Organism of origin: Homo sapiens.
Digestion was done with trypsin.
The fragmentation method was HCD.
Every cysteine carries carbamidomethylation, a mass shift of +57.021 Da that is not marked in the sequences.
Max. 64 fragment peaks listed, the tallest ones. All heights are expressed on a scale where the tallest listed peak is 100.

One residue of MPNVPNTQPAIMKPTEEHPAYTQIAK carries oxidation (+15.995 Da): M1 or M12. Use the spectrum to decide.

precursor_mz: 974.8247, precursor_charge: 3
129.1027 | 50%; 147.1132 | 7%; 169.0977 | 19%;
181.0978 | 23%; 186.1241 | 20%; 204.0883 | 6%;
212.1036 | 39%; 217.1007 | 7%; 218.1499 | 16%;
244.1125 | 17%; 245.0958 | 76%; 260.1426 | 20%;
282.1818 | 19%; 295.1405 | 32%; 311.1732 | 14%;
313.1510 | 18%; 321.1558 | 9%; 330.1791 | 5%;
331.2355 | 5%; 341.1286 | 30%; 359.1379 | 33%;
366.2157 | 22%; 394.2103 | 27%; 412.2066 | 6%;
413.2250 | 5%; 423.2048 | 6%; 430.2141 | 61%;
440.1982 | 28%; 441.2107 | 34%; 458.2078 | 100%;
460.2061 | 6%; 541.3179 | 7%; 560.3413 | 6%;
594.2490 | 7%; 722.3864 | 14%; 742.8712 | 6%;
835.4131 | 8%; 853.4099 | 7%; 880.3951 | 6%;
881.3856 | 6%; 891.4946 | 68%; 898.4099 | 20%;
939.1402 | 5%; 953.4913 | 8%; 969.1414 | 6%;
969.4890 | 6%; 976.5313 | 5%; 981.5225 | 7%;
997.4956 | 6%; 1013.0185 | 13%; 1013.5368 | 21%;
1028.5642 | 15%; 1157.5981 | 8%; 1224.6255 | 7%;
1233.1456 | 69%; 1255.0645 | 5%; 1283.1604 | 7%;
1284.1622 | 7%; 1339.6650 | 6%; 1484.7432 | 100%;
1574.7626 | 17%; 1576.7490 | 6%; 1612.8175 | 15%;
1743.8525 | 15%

M1 bears the modification, and the peptide is M[Oxidation]PNVPNTQPAIMKPTEEHPAYTQIAK. The assignment to M1 agrees with b2 at 245.0958, b4 at 458.2078 and y22 2+ at 1233.1456, while the assignment to M12 does not.

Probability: 0.99
Assignments:
| m/z | ion |
|---|---|
| 1484.7432 | y13 |
| 458.2078 | b4 |
| 245.0958 | b2 |
| 1233.1456 | y22 2+ |
| 891.4946 | y8 |
| 430.2141 | a4 |
| 129.1027 | y1-H2O |
| 212.1036 | int. PN |
| 441.2107 | int. PNTQ |
| 359.1379 | b3 |
| 295.1405 | b3-CH4SO |
| 341.1286 | b3-H2O |
| 440.1982 | b4-H2O |
| 394.2103 | b4-CH4SO |
| 181.0978 | b2-CH4SO |
| 898.4099 | b8 |
| 260.1426 | int. MK |
| 282.1818 | int. PAI |
| 169.0977 | int. PA |
| 313.1510 | int. PNT |
| 218.1499 | y2 |
| 1028.5642 | y9 |
| 1612.8175 | y14 |
| 1743.8525 | y15 |
| 311.1732 | int. PNV |
| 1013.0185 | y18 2+ |
| 953.4913 | prec-CH4SO 3+ |
| 1157.5981 | y10 |
| 594.2490 | int. PTEEH |
| 541.3179 | int. PAIMK |
| 217.1007 | a2 |
| 1224.6255 | y22-NH3 2+ |
| 147.1132 | y1 |
| 969.1414 | prec-NH3 3+ |
| 880.3951 | b8-H2O |
| 560.3413 | y5 |
| 1339.6650 | y24 2+ |
| 881.3856 | b8-NH3 |
| 742.8712 | y13 2+ |
| 413.2250 | int. PAIM |
| 331.2355 | y3 |